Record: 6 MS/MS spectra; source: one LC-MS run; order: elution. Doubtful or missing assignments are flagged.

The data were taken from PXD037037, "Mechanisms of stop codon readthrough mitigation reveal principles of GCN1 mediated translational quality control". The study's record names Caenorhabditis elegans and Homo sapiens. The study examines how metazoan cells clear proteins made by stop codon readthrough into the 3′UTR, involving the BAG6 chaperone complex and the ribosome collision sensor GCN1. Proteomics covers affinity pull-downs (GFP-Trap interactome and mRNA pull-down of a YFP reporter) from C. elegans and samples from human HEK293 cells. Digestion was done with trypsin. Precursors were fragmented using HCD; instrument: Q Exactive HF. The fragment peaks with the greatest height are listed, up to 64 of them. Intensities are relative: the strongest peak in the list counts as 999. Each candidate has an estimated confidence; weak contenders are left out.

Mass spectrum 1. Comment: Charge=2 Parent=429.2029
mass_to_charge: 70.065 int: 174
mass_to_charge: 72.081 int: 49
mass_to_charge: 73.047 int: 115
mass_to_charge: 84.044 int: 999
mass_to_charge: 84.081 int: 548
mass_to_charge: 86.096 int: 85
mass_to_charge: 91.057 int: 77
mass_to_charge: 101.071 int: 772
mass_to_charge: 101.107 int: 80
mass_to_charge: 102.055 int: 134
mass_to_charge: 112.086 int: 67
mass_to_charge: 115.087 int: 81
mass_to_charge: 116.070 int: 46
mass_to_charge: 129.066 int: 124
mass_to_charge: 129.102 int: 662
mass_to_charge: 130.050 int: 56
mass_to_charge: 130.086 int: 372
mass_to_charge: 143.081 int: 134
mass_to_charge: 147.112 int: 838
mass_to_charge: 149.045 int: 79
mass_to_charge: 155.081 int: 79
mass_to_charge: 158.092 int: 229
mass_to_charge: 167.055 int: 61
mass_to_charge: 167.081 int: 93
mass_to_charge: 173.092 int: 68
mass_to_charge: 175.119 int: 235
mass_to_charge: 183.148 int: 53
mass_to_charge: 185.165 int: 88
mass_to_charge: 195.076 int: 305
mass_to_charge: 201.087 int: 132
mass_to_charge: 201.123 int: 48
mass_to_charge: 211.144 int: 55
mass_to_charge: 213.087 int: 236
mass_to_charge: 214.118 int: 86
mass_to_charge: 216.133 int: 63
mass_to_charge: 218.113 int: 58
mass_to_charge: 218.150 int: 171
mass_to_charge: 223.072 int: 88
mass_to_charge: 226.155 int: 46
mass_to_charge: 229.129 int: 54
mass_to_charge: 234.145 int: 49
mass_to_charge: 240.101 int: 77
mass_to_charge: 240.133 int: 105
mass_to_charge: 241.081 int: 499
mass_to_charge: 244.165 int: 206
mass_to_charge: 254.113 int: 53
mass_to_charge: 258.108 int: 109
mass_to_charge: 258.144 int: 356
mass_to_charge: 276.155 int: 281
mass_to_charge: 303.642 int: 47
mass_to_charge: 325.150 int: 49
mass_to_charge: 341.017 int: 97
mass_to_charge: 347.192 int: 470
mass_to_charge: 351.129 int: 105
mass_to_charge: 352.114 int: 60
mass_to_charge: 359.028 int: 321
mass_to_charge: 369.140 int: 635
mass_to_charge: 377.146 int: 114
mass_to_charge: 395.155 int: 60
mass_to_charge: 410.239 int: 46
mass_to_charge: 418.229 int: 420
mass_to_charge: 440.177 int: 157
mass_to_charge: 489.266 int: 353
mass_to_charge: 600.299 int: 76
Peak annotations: y1+ at 147.112, y2+ at 276.155, y3+ at 347.192, y4+ at 418.229, y5+ at 489.266, b2+ at 241.081, b3+ at 369.140, b4+ at 440.177, y1-H2O+ at 129.102, y1-NH3+ at 130.086, y2-H2O+ at 258.144, y6-NH3+ at 600.299, b2-H2O+ at 223.072, b3-H2O+ at 351.129, b3-NH3+ at 352.114, a1+ at 102.055, a2+ at 213.087, internal AA-CO at 115.087, internal AA at 143.081, internal AE-CO at 173.092, internal AE at 201.087, internal AAA at 214.118, E-H2O immonium at 84.044, K-NH3 immonium at 84.081, Q immonium at 101.071, K immonium at 101.107
Top candidate: EE(-18.01)QAAAEK
Assignment confidence: 50%
Close rivals: E(-18.01)EQAAAEK - 40%
Localization is not certain.

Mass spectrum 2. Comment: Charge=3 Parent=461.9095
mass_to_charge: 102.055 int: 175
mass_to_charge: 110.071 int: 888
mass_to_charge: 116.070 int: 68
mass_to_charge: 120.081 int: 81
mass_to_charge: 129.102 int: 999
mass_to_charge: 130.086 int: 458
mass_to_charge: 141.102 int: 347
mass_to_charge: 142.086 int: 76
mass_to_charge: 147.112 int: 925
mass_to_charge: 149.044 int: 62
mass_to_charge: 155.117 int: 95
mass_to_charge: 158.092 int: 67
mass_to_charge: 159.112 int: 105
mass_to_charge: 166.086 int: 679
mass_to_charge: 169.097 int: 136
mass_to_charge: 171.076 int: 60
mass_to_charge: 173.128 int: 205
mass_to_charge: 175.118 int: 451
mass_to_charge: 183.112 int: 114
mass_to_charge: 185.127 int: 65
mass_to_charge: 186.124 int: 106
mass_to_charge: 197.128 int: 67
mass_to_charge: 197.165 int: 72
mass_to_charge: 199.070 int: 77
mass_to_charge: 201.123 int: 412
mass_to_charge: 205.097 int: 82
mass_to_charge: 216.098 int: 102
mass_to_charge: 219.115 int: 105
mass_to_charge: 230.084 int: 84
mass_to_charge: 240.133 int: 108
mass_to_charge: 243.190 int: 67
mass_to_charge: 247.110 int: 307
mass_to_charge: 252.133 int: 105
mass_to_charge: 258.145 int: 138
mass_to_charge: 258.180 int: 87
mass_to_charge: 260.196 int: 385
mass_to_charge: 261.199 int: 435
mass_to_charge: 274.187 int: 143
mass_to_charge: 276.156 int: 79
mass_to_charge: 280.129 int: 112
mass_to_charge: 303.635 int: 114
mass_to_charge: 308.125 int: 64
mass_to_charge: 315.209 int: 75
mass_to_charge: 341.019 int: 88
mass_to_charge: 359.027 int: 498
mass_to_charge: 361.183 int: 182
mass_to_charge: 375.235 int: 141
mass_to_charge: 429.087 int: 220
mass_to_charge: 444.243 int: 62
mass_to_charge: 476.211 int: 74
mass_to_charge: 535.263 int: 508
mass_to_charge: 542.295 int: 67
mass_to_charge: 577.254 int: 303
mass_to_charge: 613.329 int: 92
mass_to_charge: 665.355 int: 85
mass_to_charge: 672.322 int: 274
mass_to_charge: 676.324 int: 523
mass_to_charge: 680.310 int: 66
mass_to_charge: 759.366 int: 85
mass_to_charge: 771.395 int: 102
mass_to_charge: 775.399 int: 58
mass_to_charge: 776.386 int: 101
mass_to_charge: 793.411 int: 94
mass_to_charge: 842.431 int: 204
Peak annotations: y1+ at 175.118, y2+ at 274.187, y3+ at 375.235, y4+ at 535.263, y5+ at 672.322, y6+ at 771.395, y7+ at 842.431, b4+ at 542.295, b5+ at 613.329, y1-NH3+ at 158.092, a2+ at 216.098, E immonium at 102.055, H immonium at 110.071
Top candidate: NEK(+57.02)IAVHC(+57.02)TVR
Assignment confidence: 60%
Close rivals: (+57.02)-NEKIAVHC(+57.02)TVR - 10%; none of these - 30%
Localization is not certain.

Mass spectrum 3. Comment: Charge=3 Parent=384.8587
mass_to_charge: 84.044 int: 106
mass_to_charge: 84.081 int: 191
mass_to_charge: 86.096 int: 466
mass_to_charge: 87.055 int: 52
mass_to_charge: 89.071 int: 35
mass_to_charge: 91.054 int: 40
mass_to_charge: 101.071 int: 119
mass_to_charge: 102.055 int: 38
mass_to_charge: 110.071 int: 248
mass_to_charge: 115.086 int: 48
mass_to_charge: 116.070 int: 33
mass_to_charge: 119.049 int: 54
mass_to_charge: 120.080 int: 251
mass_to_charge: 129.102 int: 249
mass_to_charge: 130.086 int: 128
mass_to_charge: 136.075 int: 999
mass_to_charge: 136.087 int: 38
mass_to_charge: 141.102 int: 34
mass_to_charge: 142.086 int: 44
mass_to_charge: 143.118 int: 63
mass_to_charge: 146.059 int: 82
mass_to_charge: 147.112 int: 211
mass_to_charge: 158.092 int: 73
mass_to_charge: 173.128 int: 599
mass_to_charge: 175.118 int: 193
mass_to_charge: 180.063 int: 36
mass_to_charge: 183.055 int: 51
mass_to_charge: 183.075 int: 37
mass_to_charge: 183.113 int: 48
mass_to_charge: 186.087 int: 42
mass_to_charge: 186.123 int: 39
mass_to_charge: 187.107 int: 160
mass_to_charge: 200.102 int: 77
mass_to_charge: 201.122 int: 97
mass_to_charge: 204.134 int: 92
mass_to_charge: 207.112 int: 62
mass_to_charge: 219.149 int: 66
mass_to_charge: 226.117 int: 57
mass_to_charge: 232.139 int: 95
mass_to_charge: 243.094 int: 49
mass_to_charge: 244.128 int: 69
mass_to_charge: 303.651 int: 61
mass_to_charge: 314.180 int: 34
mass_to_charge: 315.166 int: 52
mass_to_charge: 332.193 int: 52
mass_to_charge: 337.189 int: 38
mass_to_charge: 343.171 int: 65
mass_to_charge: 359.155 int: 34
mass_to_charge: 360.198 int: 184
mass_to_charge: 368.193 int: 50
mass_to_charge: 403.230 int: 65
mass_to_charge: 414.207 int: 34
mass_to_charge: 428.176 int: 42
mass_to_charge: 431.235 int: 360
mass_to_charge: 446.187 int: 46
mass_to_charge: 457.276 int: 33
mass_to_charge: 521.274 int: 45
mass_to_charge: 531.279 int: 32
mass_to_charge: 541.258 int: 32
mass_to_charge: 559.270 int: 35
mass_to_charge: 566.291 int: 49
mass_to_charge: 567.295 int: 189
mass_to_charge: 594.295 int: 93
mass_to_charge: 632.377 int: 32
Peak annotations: y1+ at 175.118, y2+ at 232.139, y3+ at 360.198, y4+ at 431.235, y5+ at 594.295, b2+ at 244.128, b3+ at 359.155, b4+ at 446.187, b5+ at 559.270, y1-NH3+ at 158.092, y3-NH3+ at 343.171, y4-NH3+ at 414.207, b2-H2O+ at 226.117, b4-H2O+ at 428.176, b5-H2O+ at 541.258, a5+ at 531.279, internal SL-CO at 173.128, internal SL-H2O at 183.113, internal QG at 186.087, internal AQ at 200.102, internal SL at 201.122, Q-NH3 immonium at 84.044, L/I immonium at 86.096, Q immonium at 101.071, Y immonium at 136.075
Top candidate: GK(+58.01)DSLYAQGR
Assignment confidence: 70%
Close rivals: none of these - 30%

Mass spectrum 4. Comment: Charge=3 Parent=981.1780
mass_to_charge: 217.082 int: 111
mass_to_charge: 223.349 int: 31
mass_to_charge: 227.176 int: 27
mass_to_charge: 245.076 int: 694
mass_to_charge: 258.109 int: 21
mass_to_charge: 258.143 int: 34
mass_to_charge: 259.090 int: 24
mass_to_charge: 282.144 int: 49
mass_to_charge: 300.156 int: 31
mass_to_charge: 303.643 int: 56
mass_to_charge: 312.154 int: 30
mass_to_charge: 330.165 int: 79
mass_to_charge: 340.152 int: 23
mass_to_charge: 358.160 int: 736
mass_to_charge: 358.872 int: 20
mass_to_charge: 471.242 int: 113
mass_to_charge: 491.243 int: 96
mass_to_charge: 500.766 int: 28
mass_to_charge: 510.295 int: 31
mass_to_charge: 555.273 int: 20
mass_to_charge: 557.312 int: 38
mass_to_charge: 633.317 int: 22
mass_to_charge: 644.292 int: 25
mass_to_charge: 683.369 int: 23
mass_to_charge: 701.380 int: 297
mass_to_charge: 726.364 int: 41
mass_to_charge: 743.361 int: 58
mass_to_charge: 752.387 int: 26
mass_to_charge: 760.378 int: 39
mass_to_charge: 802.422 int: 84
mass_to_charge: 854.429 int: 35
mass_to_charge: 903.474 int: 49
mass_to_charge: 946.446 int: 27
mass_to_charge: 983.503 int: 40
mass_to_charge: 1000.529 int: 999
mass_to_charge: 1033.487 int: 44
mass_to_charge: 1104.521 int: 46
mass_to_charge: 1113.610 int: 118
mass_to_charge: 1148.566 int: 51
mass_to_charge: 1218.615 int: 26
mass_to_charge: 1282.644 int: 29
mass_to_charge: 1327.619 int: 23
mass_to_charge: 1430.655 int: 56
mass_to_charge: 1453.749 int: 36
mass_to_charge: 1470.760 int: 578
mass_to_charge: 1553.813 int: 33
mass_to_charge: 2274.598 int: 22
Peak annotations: y8++ at 500.766, b2+ at 245.076, b3+ at 358.160, b4+ at 471.242, y7-NH3+ at 854.429, b3-H2O+ at 340.152, a2+ at 217.082, a3+ at 330.165, internal LI at 227.176, internal GEL-H2O at 282.144, internal GEL at 300.156
Top candidate: EDLIQLLSIMEGELQAREDVIHM(+15.99)LK isolated at M+2
Assignment confidence: 25%
Close rivals: EDLIQLLSIM(+15.99)EGELQAREDVIHMLK isolated at M+2 - 20%; none of these - 55%
Localization is not certain.

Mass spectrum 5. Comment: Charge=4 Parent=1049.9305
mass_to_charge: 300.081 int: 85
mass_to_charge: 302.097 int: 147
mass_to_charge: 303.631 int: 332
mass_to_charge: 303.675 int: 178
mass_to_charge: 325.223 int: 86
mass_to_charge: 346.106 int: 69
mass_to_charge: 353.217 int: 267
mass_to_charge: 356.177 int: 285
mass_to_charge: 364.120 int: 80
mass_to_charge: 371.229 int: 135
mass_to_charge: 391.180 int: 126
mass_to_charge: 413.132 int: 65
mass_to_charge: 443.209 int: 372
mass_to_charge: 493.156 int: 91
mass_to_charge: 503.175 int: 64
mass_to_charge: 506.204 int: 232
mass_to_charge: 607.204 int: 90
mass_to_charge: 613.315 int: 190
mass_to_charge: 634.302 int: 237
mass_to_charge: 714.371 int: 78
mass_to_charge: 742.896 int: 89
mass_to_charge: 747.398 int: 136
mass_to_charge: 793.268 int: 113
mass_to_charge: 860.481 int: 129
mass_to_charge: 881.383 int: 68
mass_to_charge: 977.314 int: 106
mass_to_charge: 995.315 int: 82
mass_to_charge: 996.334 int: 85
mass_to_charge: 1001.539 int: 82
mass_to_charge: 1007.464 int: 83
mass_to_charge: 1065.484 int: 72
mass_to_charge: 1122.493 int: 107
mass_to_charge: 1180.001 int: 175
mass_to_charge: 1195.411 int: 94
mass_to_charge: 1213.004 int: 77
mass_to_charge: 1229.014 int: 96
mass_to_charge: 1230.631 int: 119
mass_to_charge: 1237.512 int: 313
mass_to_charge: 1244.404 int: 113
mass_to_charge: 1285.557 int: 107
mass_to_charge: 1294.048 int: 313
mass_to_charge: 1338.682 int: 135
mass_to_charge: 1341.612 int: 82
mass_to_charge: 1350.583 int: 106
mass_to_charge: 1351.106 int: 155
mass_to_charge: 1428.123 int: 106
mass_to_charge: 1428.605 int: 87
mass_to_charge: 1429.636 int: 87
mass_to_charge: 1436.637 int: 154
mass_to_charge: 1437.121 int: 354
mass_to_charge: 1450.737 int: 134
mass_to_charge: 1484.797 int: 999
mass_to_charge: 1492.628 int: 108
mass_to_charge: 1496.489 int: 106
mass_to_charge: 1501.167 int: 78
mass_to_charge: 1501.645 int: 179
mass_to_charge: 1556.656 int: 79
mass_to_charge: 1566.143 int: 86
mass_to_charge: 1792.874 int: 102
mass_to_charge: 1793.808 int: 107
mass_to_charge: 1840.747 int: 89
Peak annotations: y3+ at 391.180, y4+ at 506.204, y5+ at 634.302, y6+ at 747.398, y7+ at 860.481, y18++ at 1065.484, y23++ at 1351.106, y25++ at 1437.121, y26++ at 1501.645, y27++ at 1566.143, b3+ at 364.120, b4+ at 493.156, b6+ at 607.204, b8+ at 793.268, b10+ at 995.315, b12+ at 1195.411, b15+ at 1496.489, y21-H2O++ at 1229.014, y22-H2O++ at 1285.557, y25-H2O++ at 1428.123, y25-NH3++ at 1428.605, y26-H2O++ at 1492.628, b3-H2O+ at 346.106, b10-H2O+ at 977.314, internal ADD at 302.097
Top candidate: M(+15.99)ESEGGADDSAEEGDLLDDDDN(-17.03)EDRGDDQLELIKDDEK
Assignment confidence: 25%
Close rivals: M(+15.99)ESEGGADDSAEEGDLLDDDDNEDRGDDQ(-17.03)LELIKDDEK - 10%; none of these - 65%
Localization is not certain.

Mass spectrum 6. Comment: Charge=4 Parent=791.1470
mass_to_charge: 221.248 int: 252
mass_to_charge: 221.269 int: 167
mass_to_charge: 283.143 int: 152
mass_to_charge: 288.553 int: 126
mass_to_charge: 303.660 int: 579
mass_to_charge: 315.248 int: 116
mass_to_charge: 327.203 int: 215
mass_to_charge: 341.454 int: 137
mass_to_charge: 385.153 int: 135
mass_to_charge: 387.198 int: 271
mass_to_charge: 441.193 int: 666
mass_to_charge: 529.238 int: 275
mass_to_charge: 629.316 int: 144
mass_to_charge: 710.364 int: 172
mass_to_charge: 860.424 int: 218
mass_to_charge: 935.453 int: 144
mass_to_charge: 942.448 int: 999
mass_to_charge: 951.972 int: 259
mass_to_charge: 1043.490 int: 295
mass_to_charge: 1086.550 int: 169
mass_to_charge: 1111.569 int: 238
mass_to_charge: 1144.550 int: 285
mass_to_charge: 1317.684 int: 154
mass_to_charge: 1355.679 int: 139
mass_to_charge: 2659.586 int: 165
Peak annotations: y3+ at 387.198, y5+ at 629.316, y8+ at 942.448, y9+ at 1043.490, y10+ at 1144.550, b18++ at 951.972
Top candidate: DSKPNISAHHISLASC(+57.02)LALTTPSEELPDR isolated at M+2
Assignment confidence: 60%
Close rivals: none of these - 40%